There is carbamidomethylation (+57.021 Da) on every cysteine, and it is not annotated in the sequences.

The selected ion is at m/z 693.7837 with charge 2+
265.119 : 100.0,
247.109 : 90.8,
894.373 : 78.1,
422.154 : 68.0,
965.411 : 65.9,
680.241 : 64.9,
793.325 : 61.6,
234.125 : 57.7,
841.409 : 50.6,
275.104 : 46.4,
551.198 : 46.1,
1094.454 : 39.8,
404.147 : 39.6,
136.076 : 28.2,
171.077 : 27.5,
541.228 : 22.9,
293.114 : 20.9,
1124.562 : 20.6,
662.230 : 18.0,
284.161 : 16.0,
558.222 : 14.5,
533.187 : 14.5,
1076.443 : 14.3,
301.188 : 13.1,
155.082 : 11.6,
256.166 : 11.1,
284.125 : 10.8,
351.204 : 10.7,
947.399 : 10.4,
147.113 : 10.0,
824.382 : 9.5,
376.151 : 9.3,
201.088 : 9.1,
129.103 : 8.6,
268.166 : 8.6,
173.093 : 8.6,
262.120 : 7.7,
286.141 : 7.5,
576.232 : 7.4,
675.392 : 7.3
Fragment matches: no assignments
Top candidate: not identified
Precursor neutral mass: 1385.553 Da

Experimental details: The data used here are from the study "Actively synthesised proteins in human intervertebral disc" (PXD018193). The sample was taken from Homo sapiens. Sample details: material: annulus fibrosus; clinical group: adolescent idiopathic scoliosis (young, non-degenerated); treatment: ex vivo explant culture with heavy arginine and lysine in hypoxia (1% oxygen); time: 7 days; medium: arginine- and lysine-free alpha-MEM with 10% dialysed FBS, Arg6 and Lys4. The protease used was trypsin. Peptides were fragmented with HCD and the spectra were recorded on Orbitrap Fusion Lumos.